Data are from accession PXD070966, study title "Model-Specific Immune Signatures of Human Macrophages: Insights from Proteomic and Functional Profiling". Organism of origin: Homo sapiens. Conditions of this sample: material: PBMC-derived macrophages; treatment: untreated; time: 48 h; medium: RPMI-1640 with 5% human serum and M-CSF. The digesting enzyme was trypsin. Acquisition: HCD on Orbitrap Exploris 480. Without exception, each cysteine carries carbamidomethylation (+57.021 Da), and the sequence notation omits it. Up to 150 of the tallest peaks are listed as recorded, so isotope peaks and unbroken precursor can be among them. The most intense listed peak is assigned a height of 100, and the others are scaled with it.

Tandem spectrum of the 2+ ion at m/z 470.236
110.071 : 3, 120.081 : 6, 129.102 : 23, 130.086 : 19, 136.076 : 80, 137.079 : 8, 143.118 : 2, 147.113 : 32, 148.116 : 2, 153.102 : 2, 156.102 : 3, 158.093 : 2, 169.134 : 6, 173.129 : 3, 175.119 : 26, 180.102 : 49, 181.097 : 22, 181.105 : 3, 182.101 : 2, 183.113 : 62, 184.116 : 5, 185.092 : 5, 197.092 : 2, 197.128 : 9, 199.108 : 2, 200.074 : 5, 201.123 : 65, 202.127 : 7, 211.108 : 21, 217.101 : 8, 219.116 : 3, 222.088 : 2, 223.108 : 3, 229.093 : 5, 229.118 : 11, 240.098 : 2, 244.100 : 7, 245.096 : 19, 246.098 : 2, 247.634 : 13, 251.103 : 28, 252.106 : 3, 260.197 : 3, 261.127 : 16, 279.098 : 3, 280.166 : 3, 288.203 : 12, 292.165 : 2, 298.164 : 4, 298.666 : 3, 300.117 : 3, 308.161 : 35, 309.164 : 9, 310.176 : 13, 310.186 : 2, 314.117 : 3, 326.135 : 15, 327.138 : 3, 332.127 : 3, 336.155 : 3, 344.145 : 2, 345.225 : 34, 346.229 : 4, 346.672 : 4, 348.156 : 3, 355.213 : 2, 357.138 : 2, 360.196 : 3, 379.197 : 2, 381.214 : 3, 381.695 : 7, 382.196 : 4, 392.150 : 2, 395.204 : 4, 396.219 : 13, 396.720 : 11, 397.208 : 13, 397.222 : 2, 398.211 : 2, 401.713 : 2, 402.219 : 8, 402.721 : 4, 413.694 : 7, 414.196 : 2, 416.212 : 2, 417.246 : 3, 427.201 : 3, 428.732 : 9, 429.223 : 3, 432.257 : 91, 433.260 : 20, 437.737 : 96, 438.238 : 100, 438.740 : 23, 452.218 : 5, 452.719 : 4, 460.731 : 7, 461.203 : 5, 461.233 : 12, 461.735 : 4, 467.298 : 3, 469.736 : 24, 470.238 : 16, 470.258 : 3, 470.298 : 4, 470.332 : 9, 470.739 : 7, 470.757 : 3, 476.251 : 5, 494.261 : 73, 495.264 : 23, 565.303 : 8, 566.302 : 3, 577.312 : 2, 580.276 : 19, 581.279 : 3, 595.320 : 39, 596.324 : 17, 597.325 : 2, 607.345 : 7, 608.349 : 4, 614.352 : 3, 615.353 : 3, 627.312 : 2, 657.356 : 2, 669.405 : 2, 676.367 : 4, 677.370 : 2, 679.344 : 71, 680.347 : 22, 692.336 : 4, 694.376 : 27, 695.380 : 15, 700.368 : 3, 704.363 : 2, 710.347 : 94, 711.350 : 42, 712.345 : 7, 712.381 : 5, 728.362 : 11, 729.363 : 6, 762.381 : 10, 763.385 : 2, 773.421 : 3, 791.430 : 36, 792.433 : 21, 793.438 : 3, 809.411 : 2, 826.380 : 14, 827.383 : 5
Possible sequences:
  M(+15.99)PSLPSYK with an M+1 precursor, probability 0.90
Calculated mass: 937.4579 Da | Backbone bonds with an ion: 7 of 7 | Order not fixed by the main ion series: none
Peaks accounted for:
- 129.102: y1-H2O
- 130.086: y1-NH3
- 136.076: imm(Y)
- 137.079: imm(Y) isotope
- 147.113: y1
- 148.116: y1 isotope
- 181.097: b2-CH4SO
- 182.101: b2-CH4SO isotope
- 217.101: a2
- 245.096: b2
- 246.098: b2 isotope
- 247.634: y4 2+
- 292.165: y2-H2O
- 310.176: y2
- 314.117: b3-H2O
- 332.127: b3
- 348.156: internal-PSY
- 379.197: y3-H2O
- 381.214: b4-CH4SO
- 396.219: y7 2+
- 396.720: y7 2+ isotope
- 397.208: y3
- 397.222: y7 2+ 2nd isotope
- 398.211: y3 isotope
- 427.201: b4-H2O
- 437.737: prec-CH4SO 2+
- 438.238: prec-CH4SO 2+ isotope
- 438.740: prec-CH4SO 2+ 2nd isotope
- 460.731: prec-H2O 2+
- 461.233: prec-H2O 2+ isotope
- 461.735: prec-H2O 2+ 2nd isotope
- 469.736: prec 2+
- 470.238: prec 2+ isotope
- 476.251: y4-H2O
- 494.261: y4
- 495.264: y4 isotope
- 607.345: y5
- 608.349: y5 isotope
- 676.367: y6-H2O
- 677.370: y6-H2O isotope
- 694.376: y6
- 695.380: y6 isotope
- 728.362: b7-CH4SO
- 729.363: b7-CH4SO isotope
- 773.421: y7-H2O
- 791.430: y7
- 792.433: y7 isotope
- 793.438: y7 2nd isotope